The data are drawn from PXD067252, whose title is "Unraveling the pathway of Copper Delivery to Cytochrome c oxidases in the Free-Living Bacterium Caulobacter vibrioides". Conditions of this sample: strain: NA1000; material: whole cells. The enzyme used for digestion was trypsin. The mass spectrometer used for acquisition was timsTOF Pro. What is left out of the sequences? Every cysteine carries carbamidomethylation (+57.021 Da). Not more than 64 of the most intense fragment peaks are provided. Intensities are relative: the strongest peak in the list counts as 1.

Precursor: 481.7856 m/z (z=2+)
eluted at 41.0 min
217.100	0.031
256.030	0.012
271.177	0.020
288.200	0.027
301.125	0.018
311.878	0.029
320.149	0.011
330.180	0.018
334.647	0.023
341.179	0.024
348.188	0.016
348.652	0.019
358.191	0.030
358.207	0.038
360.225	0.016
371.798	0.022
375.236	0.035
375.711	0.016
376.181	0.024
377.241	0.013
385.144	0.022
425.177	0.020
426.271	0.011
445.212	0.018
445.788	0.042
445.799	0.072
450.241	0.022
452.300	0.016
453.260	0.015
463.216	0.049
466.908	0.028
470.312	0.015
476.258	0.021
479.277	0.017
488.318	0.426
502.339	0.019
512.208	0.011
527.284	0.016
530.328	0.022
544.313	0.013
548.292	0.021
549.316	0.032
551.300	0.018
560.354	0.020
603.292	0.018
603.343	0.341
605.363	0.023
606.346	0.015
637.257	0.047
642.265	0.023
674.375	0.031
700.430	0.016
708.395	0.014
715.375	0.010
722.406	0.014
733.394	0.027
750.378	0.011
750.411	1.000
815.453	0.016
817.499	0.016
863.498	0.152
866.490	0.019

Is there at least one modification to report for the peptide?
Nope.

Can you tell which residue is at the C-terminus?
Arginine, symbol R.

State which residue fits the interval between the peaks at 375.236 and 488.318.
A gap of 113.082 fits leucine or isoleucine (L/I), residue mass 113.084.

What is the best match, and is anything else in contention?
1) VIFDLSLR, 0.99

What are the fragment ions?
750.411 y6 | 488.318 y4 | 603.343 y5 | 863.498 y7 | 463.216 int(FDLS) | 358.207 y3-17 | 375.236 y3 | 288.200 y2 | 733.394 y6-17 | 271.177 y2-17 | 360.225 b3 | 375.711 y6(2+) | 470.312 y4-18

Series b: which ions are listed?
b3.